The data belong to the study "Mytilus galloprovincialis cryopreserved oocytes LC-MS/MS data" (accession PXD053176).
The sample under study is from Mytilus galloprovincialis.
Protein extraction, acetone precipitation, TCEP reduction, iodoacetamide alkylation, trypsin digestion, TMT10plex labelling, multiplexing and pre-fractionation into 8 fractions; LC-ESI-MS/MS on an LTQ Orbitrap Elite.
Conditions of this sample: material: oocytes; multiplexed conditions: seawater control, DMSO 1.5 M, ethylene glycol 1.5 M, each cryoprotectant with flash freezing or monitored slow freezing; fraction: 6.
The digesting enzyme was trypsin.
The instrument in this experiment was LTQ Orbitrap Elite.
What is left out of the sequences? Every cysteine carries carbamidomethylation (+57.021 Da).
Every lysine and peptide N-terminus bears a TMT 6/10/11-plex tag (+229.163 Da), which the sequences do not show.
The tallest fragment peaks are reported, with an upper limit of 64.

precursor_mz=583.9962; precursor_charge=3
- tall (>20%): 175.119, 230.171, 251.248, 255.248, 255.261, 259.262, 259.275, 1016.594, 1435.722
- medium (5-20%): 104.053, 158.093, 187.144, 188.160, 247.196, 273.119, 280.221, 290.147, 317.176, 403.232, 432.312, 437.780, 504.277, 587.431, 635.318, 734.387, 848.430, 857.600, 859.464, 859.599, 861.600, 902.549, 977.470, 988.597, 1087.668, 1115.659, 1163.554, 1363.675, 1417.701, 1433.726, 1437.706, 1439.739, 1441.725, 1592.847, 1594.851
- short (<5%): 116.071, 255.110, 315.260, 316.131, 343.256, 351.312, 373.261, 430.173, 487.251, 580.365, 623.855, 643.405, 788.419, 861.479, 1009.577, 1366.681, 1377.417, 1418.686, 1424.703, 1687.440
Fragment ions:
| m/z | ion |
|---|---|
| 104.053 | immonium M |
| 158.093 | y1-NH3+ |
| 175.119 | y1+ |
| 230.171 | tag ion |
| 273.119 | y2-NH3+ |
| 290.147 | y2+ |
| 403.232 | y3+ |
| 430.173 | internal-WEN |
| 487.251 | y4-NH3+ |
| 504.277 | y4+ |
| 587.431 | b1+ |
| 623.855 | b6++ |
| 635.318 | y5+ |
| 734.387 | y6+ |
| 848.430 | y7+ |
| 902.549 | b3+ |
| 977.470 | y8+ |
| 988.597 | a4+ |
| 1016.594 | b4+ |
| 1087.668 | a5+ |
| 1115.659 | b5+ |
| 1163.554 | y9+ |
Top candidate: KWENVMTLDR
Assignment confidence: firm
Could also be: n/a
Mods: only the fixed ones | Chemical formula: C72[13C]8H130N18[15N]2O21S | Calculated mass: 1748.9649 Da | Share of listed intensity explained: 36% | Bonds covered: 9 of 9 | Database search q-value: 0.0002 | Taxon: Mytilus galloprovincialis | Measured neutral mass: 1748.967 Da